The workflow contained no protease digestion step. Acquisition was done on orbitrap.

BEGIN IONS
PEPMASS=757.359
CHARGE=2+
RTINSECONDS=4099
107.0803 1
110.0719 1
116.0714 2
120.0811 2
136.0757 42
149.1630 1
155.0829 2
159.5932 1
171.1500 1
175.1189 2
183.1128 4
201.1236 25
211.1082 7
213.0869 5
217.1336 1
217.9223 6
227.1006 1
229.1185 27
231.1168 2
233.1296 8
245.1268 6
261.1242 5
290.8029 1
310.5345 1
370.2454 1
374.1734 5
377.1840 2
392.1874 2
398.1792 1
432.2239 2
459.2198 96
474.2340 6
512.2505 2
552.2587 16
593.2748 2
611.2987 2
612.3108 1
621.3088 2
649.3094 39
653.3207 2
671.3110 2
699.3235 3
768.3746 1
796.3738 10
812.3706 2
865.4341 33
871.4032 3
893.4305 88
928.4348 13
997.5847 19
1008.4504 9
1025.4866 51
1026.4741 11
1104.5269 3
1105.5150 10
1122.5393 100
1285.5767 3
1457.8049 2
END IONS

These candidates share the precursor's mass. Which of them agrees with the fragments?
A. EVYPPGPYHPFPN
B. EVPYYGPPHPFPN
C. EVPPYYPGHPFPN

Choice A, EVYPPGPYHPFPN. The counts of b and y ions that match are 10 for A, 6 for B and 6 for C.

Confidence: very high
Marked peaks: imm H (110.07) | imm F (120.08) | imm Y (136.08) | internal PG (155.08) | a2 (201.12) | b2-H2O (211.11) | y2-NH3 (213.09) | internal PF-CO (217.13) | b2 (229.12) | internal YP-CO (233.13) | internal PF (245.13) | internal YP (261.12) | b3-H2O (374.17) | y3 (377.18) | b3 (392.19) | y4 (474.23) | internal PPGPY (512.25) | internal PGPYH (552.26) | y5 (611.30) | internal PPGPYH (649.31) | y7 (871.40) | y8 (928.43) | y9-NH3 (1008.45) | y9 (1025.49) | y10-NH3 (1105.52) | y10 (1122.54) | y11 (1285.58)